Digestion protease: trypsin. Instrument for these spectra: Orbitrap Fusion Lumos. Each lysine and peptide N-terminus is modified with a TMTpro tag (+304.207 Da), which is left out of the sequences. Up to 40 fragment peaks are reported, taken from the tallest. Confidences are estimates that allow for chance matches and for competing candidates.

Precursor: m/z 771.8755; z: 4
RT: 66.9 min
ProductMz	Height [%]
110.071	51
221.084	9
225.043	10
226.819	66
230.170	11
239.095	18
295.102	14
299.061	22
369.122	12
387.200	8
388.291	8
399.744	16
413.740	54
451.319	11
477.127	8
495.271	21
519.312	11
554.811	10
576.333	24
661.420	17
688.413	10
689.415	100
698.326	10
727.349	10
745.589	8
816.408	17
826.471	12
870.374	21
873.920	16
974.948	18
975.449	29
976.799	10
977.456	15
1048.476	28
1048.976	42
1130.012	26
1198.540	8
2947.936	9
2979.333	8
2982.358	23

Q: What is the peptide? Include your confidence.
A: VDGLHYFSDN(deam)KDVDGDQTYMR
Confidence in the match: confident

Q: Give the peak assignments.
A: 698.326 y5; 870.374 y7; 816.408 y11++; 873.920 y12++; 974.948 y14++; 1048.476 y15++; 1130.012 y16++; 1198.540 y17++; 519.312 b2; 576.333 b3; 689.415 b4; 826.471 b5; 413.740 b5++; 495.271 b6++; 727.349 b10++; 661.420 a4; 110.071 imm H; 975.449 y14++ isotope; 1048.976 y15++ isotope

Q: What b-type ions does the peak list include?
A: b2, b3, b4, b5, b6 and b10.

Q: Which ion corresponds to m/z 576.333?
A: Peak at m/z 576.333, assigned b3: the first 3 residues (VDG), charge 1+.

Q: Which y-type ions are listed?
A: y5, y7, y11, y12, y14, y15, y16 and y17.

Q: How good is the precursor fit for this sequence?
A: That is an error of -2.0 ppm, since the calculated m/z is 771.8771.